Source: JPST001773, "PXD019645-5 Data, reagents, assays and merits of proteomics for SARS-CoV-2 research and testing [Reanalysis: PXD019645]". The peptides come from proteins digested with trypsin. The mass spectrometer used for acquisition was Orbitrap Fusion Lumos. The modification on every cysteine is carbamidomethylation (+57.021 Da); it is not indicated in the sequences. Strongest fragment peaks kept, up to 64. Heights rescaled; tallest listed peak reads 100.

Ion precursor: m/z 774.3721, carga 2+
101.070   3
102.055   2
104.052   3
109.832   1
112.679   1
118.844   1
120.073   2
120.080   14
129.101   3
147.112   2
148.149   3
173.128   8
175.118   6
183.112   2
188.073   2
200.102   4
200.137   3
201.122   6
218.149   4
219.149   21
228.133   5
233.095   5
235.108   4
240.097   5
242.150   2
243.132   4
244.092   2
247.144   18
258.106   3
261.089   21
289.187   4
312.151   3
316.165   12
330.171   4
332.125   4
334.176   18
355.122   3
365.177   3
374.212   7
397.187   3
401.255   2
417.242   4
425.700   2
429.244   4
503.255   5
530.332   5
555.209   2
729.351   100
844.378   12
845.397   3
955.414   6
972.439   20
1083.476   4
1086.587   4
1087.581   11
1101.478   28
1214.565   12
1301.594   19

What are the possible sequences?
VFSLEQDPEEAQR (0.99)

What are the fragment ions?
- 175.118: y1
- 374.212: y3
- 503.255: y4
- 729.351: y6
- 365.177: y6 2+
- 844.378: y7
- 972.439: y8
- 1101.478: y9
- 1214.565: y10
- 1301.594: y11
- 247.144: b2
- 334.176: b3
- 955.414: y8-NH3
- 1083.476: y9-H2O
- 316.165: b3-H2O
- 429.244: b4-H2O
- 219.149: a2
- 173.128: internal SL-CO
- 183.112: internal SL-H2O
- 200.102: internal AQ
- 201.122: internal SL
- 235.108: internal FS
- 240.097: internal EQ-H2O
- 243.132: internal LE
- 244.092: internal QD
- 258.106: internal EQ
- 101.070: immonium Q
- 102.055: immonium E
- 120.080: immonium F